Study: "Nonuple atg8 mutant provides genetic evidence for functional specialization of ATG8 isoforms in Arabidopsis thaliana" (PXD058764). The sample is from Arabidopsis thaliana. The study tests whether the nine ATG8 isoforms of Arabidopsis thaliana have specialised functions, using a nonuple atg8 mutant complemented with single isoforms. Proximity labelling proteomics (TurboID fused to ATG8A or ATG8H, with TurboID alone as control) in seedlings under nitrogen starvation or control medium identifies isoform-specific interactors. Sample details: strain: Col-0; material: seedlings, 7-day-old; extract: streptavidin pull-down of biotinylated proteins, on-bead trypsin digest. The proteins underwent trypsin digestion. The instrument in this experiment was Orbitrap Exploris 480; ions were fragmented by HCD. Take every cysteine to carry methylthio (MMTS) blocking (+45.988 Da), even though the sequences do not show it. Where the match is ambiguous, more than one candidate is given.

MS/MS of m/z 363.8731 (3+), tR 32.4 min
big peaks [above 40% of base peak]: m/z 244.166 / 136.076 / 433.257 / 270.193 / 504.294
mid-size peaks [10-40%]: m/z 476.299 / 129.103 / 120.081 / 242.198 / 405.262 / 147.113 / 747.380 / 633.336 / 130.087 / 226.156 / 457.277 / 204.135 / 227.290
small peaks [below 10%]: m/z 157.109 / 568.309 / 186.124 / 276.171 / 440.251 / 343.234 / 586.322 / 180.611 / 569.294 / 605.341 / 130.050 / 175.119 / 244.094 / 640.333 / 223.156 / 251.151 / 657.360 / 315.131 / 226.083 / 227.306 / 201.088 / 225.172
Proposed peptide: RIYAENVPK 99%
Mods: none
Calculated monoisotopic mass: 1088.5978 Da
Precursor mass error: -0.3 ppm
Matched intensity: 85%
Backbone bonds with an ion: 7 of 8
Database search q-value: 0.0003
Specificity: one end was not made by the enzyme
Order taken from the database: R1-I2
Peak annotations:
y2	244.166
imm(Y)	136.076
b3	433.257
b2	270.193
b4	504.294
a4	476.299
y1-H2O	129.103
a2	242.198
a3	405.262
y1	147.113
b6	747.380
b5	633.336
y1-NH3	130.087
y2-H2O	226.156
y4	457.277
y5-H2O	568.309
y4-NH3	440.251
y3	343.234
y5	586.322
y5-NH3	569.294
a5	605.341
internal EN	244.094
y6-NH3	640.333
y6	657.360
internal AEN	315.131
internal EN-H2O	226.083
internal AE	201.088